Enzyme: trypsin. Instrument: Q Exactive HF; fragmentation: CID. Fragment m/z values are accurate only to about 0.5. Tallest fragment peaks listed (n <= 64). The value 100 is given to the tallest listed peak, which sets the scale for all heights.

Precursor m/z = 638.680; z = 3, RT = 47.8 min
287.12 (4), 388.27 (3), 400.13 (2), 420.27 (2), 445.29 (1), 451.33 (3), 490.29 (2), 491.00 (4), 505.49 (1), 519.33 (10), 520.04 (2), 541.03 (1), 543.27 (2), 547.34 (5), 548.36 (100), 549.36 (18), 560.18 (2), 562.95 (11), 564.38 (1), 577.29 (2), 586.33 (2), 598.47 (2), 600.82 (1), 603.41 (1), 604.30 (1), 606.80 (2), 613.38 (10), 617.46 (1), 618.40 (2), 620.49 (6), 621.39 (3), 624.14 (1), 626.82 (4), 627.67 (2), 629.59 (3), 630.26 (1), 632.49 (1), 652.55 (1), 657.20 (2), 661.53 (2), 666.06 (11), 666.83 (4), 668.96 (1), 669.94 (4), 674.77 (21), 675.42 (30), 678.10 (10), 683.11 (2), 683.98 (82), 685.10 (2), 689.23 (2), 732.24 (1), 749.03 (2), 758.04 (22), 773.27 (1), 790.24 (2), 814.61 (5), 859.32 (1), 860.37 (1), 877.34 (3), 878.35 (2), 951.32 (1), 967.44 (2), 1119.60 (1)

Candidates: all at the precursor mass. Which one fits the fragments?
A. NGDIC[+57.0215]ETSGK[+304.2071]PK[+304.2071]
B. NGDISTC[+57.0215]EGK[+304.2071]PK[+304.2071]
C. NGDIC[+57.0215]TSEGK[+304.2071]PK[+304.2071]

Choice A, NGDIC[+57.0215]ETSGK[+304.2071]PK[+304.2071]. Count of matched b and y ions: 17 for A, 11 for B and 15 for C.

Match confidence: 99%
Peak assignments: 451.33 [y1 +K[+304.2071]], 548.36 [y2 +P], 491.00 [y3++ +K[+304.2071]], 519.33 [y4++ +G], 562.95 [y5++ +S], 613.38 [y6++ +T], 678.10 [y7++ +E], 758.04 [y8++ +C[+57.0215]], 814.61 [y9++ +I], 287.12 [b3 +NGD], 400.13 [b4 +I], 790.24 [b7 +C[+57.0215]ET], 877.34 [b8 +S], 683.98 [b10++ +GK[+304.2071]], 749.03 [y8-H2O++], 674.77 [b10-H2O++], 549.36 [y2 M+1], 878.35 [b8 M+1]